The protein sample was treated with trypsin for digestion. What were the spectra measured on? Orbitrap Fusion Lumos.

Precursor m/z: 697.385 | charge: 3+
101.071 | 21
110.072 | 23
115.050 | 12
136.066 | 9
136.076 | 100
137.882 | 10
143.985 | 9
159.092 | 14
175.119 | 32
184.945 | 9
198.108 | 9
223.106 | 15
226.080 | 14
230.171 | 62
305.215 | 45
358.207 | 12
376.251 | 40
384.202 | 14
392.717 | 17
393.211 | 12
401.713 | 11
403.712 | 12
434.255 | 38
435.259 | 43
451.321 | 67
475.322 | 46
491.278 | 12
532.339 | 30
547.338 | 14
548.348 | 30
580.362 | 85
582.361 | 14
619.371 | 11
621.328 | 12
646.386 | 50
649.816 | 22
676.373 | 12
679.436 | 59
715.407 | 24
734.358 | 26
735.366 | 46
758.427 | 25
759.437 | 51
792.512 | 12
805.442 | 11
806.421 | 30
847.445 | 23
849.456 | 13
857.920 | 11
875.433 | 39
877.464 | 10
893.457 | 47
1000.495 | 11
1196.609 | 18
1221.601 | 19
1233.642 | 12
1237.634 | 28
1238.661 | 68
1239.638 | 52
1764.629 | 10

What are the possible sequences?
[TMTpro]-AVGNC[Carbamidomethyl]SYNQLVEK[TMTpro] [0.90]

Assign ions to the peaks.
101.071: imm. Q
136.076: imm. Y
305.215: tag ion
376.251: b1
451.321: y1
475.322: b2
532.339: b3
580.362: y2
646.386: b4
679.436: y3
792.512: y4
806.421: b5
875.433: b6-H2O
893.457: b6

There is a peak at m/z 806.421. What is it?
The m/z 806.421 peak is b5, meaning the first 5 residues (AVGNC), charge 1+.

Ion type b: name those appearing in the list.
b1, b2, b3, b4, b5 and b6.

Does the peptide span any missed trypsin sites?
There are none.